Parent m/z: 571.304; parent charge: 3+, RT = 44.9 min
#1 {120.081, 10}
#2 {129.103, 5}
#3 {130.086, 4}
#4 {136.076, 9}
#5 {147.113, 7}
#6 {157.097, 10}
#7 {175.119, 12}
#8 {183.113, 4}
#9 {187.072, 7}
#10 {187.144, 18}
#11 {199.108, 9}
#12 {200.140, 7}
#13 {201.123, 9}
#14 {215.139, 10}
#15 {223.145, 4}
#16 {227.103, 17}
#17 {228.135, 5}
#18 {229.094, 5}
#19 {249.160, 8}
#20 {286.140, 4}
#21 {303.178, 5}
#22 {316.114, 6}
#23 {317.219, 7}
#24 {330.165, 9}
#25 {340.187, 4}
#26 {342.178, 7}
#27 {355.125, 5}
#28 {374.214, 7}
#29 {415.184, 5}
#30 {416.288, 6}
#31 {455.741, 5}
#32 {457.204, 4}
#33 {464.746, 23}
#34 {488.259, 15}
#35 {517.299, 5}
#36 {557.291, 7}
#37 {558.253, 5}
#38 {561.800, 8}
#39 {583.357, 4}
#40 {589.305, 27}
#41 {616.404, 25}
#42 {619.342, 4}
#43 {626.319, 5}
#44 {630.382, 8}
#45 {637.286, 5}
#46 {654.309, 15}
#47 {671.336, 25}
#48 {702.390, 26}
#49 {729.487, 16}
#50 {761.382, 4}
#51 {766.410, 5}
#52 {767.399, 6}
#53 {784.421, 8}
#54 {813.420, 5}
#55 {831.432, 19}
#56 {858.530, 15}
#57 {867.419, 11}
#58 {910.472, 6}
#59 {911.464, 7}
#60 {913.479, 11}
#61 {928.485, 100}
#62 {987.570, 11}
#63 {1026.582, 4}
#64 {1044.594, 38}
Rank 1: ITDLNNLPELTNAQR
Match probability: 0.99
Mods: none | Calculated mass: 1710.8901 Da | Matched intensity: 60% | Cleavages seen: 12 of 14 | Protein: Sll1785 protein (sll1785, P73600) | Protein's organism: Synechocystis sp. | Neutral mass: 1710.890 Da | Order taken from the database: I1-T2, L4-N5
Annotated peaks:
175.119 y1
187.144 a2
199.108 internal-PE-CO
200.140 internal-LN-CO
215.139 b2
227.103 internal-PE
228.135 internal-LN
229.094 internal-NN
303.178 y2
330.165 b3
340.187 internal-LPE
342.178 internal-LNN
374.214 y3
455.741 y8-H2O^2
457.204 internal-DLNN
464.746 y8^2
488.259 y4
557.291 b5
589.305 y5
626.319 internal-PELTNA
654.309 b6-NH3
671.336 b6
702.390 y6
766.410 b7-H2O
767.399 b7-NH3
784.421 b7
813.420 y7-H2O
831.432 y7
910.472 y8-H2O
911.464 y8-NH3
928.485 y8

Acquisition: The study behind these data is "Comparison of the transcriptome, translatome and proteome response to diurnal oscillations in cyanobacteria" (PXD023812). The sample material stems from Synechocystis sp. PCC 6803 substr. GT-I. Recorded for this sample: strain: PCC 6803 substrain GT-I; material: cells; medium: BG-11; setting: turbidostat photobioreactor, artificial day-night light regime, 7% CO2. Digest: trypsin. The peptide ions were fragmented by HCD; the mass spectrometer was Q Exactive HF.